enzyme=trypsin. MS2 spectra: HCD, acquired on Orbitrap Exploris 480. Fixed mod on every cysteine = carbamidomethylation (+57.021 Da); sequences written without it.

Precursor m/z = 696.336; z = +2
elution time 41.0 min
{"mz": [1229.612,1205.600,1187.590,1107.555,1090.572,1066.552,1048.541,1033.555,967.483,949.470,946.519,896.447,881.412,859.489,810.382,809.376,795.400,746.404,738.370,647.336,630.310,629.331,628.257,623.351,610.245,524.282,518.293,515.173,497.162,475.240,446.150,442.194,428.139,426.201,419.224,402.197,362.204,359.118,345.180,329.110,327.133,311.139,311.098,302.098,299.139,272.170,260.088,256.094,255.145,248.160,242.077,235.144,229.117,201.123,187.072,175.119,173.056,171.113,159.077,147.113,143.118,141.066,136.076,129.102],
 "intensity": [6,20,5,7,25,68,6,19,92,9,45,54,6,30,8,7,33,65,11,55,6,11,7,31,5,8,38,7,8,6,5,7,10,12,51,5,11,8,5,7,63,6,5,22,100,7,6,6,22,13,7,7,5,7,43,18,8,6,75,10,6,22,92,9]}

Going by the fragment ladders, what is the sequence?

Neutral mass 1390.657 Da (precursor m/z 696.336, 2+).

y series, reading in from the C-terminus, initial value water plus a proton (19.018):
y1 147.113: +128.095 = K
y2 248.160: +101.047 = T
y3 362.204: +114.044 = N
y4 419.224: +57.020 = G
y5 518.293: +99.069 = V
y6 647.336: +129.043 = E
y7 746.404: +99.068 = V
y8 859.489: +113.085 = L/I
y9 946.519: +87.030 = S
y10 1033.555: +87.036 = S
y11 1090.572: +57.017 = G
y12 1205.600: +115.028 = D
From the final y ion to the whole peptide (MH+): 186.06 = possibly W, or A + D, or E + G

The b series is read from the N-terminus and starts from a proton (1.007):
b ion 187.072: +186.065 = possibly W, or A + D, or E + G
b ion 302.098: +115.026 = D
b ion 359.118: +57.020 = G
b ion 446.150: +87.032 = S

Reading, N- to C-terminus: [gap 186.065]DGSSLVEVGNTK (unresolved stretches are given as masses). L = Leu or Ile.

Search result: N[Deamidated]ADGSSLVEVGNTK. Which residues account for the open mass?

The gap of 186.065 is N[Deamidated]A, calculated 186.064.
Calculated mass 1390.658 Da; observed 1390.657 Da.

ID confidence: very high
Identified fragments:
- a2, 159.077
- y7, 746.404
- y6, 647.336
- y4, 419.224
- y9, 946.519
- b2, 187.072
- y5, 518.293
- y8, 859.489
- y11, 1090.572
- b3, 302.098
- y12, 1205.600
- y10, 1033.555
- y2, 248.160
- y6-18, 629.331
- y3, 362.204
- b5-18, 428.139
- y1, 147.113
- y1-18, 129.102
- DG internal, 173.056
- b4, 359.118
- SL internal, 201.123
- b6-18, 515.173
- b7-18, 628.257
- DGS-18 internal, 242.077
- y6-17, 630.310
- DGS internal, 260.088
- b5, 446.150
- y4-17, 402.197
- VE internal, 229.117
- y12-18, 1187.590
- y3-17, 345.180